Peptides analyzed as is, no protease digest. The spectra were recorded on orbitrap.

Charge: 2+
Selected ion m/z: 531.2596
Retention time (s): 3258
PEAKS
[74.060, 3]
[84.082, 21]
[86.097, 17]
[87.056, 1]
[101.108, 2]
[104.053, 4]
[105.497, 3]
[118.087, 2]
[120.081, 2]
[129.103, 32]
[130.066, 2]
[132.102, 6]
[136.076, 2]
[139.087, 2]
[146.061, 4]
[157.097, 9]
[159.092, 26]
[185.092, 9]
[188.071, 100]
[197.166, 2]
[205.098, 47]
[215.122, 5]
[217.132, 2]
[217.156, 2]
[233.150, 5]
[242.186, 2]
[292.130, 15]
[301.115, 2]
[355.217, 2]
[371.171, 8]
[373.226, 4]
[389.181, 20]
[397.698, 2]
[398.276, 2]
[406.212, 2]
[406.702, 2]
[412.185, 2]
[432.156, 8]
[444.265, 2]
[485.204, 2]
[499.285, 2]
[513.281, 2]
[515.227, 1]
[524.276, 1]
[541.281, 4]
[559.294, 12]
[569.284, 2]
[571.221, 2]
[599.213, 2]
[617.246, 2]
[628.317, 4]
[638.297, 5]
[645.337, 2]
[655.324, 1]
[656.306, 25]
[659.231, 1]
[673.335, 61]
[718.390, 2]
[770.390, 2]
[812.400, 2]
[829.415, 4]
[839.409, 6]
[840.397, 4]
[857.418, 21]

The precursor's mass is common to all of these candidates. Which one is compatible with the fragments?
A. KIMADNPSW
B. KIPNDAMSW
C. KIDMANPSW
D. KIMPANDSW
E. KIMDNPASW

Option A: KIMADNPSW. Matched b and y ion counts: 10 for A, 5 for B, 8 for C, 6 for D and 6 for E.

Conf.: firm, 99%
Interpreted peaks: 205.098 y1, 292.130 y2, 389.181 y3, 242.186 b2, 373.226 b3, 444.265 b4, 559.294 b5, 673.335 b6, 770.390 b7, 857.418 b8, 371.171 y3-H2O, 355.217 b3-H2O, 541.281 b5-H2O, 655.324 b6-H2O, 656.306 b6-NH3, 839.409 b8-H2O, 840.397 b8-NH3, 101.108 a1, 645.337 a6, 157.097 int(PS-CO), 185.092 int(PS), 301.115 int(ADN), 432.156 int(MADN), 84.082 K-NH3 immonium, 86.097 L/I immonium, 87.056 N immonium, 104.053 M immonium, 159.092 W immonium